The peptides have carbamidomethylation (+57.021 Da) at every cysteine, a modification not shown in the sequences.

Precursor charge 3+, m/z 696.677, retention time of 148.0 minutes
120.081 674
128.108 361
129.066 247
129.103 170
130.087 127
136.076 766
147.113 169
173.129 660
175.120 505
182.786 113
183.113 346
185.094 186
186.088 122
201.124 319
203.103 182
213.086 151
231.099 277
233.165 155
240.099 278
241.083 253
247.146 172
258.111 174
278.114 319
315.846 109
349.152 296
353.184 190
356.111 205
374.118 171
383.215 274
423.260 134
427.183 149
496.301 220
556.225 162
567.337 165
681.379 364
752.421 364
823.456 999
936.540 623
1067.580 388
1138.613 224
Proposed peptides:
#1 VTEEDVYNAMIAANALAHR | 99%
PTMs: none
Formula: C89H142N26O30S
Matched intensity: 69%
Cleavages seen: 11 of 18
Source protein: Glycerol dehydrogenase (PMI2766, B4EYT0)
Position in protein: 347-365
Species: Proteus mirabilis
Fragment matches: 175.120 (y(1)); 383.215 (y(3)); 496.301 (y(4)); 567.337 (y(5)); 681.379 (y(6)); 752.421 (y(7)); 823.456 (y(8)); 936.540 (y(9)); 1067.580 (y(10)); 1138.613 (y(11)); 201.124 (b(2)); 183.113 (b(2)-H2O); 556.225 (b(5)-H2O); 173.129 (a(2)); 186.088 (internal NA); 203.103 (internal TE-CO); 213.086 (internal TE-H2O); 231.099 (internal TE); 278.114 (internal YN); 349.152 (internal YNA); 356.111 (internal EED-H2O); 374.118 (internal EED); 136.076 (Imm-Y)

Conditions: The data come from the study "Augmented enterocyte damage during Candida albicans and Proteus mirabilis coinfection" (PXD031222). Species in the dataset: Candida albicans and Proteus mirabilis HI4320. Experimental condition: strain: HI4320; medium: KBM cell culture medium; treatment: none (unconditioned medium); time: 5 h. The protease used was trypsin. MS/MS acquired on Q Exactive HF.